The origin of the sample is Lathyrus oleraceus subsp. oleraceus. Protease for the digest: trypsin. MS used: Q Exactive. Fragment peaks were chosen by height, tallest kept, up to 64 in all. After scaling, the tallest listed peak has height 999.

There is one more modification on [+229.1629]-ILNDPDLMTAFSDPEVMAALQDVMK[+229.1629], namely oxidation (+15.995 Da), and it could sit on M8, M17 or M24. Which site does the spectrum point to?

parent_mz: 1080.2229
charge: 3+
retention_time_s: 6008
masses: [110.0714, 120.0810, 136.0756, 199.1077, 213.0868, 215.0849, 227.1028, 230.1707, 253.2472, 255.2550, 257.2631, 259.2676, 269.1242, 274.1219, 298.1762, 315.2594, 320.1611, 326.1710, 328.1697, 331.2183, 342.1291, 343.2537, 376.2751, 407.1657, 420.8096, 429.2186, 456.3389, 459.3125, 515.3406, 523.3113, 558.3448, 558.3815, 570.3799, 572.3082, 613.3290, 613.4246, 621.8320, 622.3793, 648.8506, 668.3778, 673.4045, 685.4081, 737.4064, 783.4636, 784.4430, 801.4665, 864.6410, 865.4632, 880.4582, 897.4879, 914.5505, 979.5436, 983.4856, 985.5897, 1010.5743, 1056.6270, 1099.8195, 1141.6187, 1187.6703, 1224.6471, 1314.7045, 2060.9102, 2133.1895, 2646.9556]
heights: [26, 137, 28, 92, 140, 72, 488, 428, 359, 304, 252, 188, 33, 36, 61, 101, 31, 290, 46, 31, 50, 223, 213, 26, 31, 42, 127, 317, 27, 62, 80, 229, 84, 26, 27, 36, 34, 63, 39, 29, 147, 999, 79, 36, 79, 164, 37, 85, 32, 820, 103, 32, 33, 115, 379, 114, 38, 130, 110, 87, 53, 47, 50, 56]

The modification is located at M24, i.e. [+229.1629]-ILNDPDLMTAFSDPEVMAALQDVM[+15.9949]K[+229.1629]. The fragment evidence, y3 at 622.3793, y4 at 737.4064 and y5 at 865.4632, agrees with M24 but not with M17. The evidence from y4 at 737.4064, y5 at 865.4632 and b8 at 1141.6187 fits M24 and not M8.

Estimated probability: 99%
Peak labels: 685.4081 is b4, 897.4879 is b6, 227.1028 is int(PE), 230.1707 is tag ion, 1010.5743 is b7, 459.3125 is y2-64, 326.1710 is int(PDL), 558.3815 is y3-64, 343.2537 is b1, 376.2751 is y1, 801.4665 is y5-64, 673.4045 is y4-64, 213.0868 is int(DP), 120.0810 is Imm-F, 1141.6187 is b8, 456.3389 is b2, 985.5897 is y7-64, 1056.6270 is y8-64, 1187.6703 is y9-64, 914.5505 is y6-64, 315.2594 is a1, 199.1077 is int(PE-28), 1224.6471 is b9-18, 865.4632 is y5, 570.3799 is b3, 737.4064 is y4, 622.3793 is y3, 523.3113 is y2, 342.1291 is int(DPE), 274.1219 is int(MAA), 880.4582 is b6-17, 320.1611 is int(TAF), 668.3778 is b4-17